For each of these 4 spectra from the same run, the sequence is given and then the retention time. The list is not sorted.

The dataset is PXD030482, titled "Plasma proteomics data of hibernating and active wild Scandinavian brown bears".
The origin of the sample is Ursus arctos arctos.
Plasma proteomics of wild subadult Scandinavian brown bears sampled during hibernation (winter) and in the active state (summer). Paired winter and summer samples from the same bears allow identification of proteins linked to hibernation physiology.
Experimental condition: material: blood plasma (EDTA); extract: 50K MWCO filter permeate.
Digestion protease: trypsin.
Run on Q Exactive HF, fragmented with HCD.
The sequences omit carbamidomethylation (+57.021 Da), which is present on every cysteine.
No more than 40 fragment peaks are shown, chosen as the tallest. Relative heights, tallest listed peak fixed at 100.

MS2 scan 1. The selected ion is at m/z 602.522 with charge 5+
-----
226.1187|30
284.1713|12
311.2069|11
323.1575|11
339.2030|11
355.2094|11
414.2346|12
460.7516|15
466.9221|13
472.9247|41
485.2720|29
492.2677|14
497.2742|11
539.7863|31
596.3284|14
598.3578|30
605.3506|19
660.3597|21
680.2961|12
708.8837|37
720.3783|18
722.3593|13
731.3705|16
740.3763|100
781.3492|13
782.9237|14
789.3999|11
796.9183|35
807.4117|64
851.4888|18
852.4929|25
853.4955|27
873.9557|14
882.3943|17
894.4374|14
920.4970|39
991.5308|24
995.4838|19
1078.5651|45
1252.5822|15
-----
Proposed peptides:
  KVADALTTAAGHLDDLPGALSALSDLHAHK: 99%
What each peak is: 284.1713 = y2+ | 355.2094 = y3+ | 492.2677 = y4+ | 605.3506 = y5+ | 720.3783 = y6+ | 807.4117 = y7+ | 920.4970 = y8+ | 460.7516 = y8++ | 991.5308 = y9+ | 1078.5651 = y10+ | 539.7863 = y10++ | 596.3284 = y11++ | 660.3597 = y13++ | 708.8837 = y14++ | 472.9247 = y14+++ | 414.2346 = b4+ | 485.2720 = b5+ | 598.3578 = b6+ | 740.3763 = b15++ | 796.9183 = b16++ | 873.9557 = b18++ | 789.3999 = y7-H2O+ | 731.3705 = b15-H2O++ | 226.1187 = PGA internal | 339.2030 = LPGA internal | 497.2742 = PGALSA internal
RT: 35.6 min

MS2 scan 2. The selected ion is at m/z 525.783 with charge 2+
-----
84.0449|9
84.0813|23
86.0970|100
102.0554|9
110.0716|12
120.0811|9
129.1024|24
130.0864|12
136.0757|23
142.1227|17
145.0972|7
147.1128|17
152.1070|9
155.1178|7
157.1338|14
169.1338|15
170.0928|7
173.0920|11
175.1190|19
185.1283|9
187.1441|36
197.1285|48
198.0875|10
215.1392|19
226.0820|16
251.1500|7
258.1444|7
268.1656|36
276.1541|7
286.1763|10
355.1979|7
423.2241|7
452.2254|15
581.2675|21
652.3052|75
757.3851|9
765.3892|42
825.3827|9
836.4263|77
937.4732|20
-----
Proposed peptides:
  LTALAENYR: 99%
What each peak is: 175.1190 = y1+ | 452.2254 = y3+ | 581.2675 = y4+ | 652.3052 = y5+ | 765.3892 = y6+ | 836.4263 = y7+ | 937.4732 = y8+ | 215.1392 = b2+ | 286.1763 = b3+ | 197.1285 = b2-H2O+ | 268.1656 = b3-H2O+ | 187.1441 = a2+ | 145.0972 = TA-CO internal | 157.1338 = AL-CO internal | 173.0920 = TA internal | 185.1283 = AL internal | 84.0449 = imm. E-H2O | 86.0970 = imm. L/I | 102.0554 = imm. E | 136.0757 = imm. Y
RT: 23.2 min

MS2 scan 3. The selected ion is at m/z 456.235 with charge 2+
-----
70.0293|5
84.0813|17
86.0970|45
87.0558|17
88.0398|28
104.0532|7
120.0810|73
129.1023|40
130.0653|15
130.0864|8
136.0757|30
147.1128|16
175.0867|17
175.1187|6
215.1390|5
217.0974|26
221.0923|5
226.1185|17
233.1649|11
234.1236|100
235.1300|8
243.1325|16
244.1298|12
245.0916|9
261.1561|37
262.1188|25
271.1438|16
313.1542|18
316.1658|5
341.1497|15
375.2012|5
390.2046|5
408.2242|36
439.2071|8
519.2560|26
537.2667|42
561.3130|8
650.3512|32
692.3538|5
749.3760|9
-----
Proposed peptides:
  NFIEFNK: 99%
What each peak is: 147.1128 = y1+ | 261.1561 = y2+ | 408.2242 = y3+ | 537.2667 = y4+ | 650.3512 = y5+ | 262.1188 = b2+ | 375.2012 = b3+ | 129.1023 = y1-H2O+ | 130.0864 = y1-NH3+ | 244.1298 = y2-NH3+ | 519.2560 = y4-H2O+ | 390.2046 = y6-H2O++ | 245.0916 = b2-NH3+ | 87.0558 = a1+ | 234.1236 = a2+ | 215.1390 = IE-CO internal | 243.1325 = IE internal | 84.0813 = imm. K-NH3 | 86.0970 = imm. L/I | 120.0810 = imm. F
RT: 27.6 min

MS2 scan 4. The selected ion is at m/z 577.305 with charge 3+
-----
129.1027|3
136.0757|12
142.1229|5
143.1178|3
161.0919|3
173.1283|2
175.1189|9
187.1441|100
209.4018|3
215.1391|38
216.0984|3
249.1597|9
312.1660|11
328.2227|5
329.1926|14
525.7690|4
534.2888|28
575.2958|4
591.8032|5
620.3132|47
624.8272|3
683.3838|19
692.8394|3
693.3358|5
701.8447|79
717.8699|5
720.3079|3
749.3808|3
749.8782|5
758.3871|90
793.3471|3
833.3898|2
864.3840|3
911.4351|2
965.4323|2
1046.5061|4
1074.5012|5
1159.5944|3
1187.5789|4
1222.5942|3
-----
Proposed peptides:
  TIIYGDNNRPSGIPGR: 99%
What each peak is: 175.1189 = y1+ | 329.1926 = y3+ | 683.3838 = y7+ | 534.2888 = y10++ | 591.8032 = y11++ | 620.3132 = y12++ | 701.8447 = y13++ | 758.3871 = y14++ | 215.1391 = b2+ | 328.2227 = b3+ | 312.1660 = y3-NH3+ | 1222.5942 = y12-NH3+ | 693.3358 = y13-NH3++ | 749.3808 = y14-H2O++ | 692.8394 = b13-NH3++ | 187.1441 = a2+ | 136.0757 = imm. Y | 749.8782 = y14-H2O++ isotope
RT: 22.9 min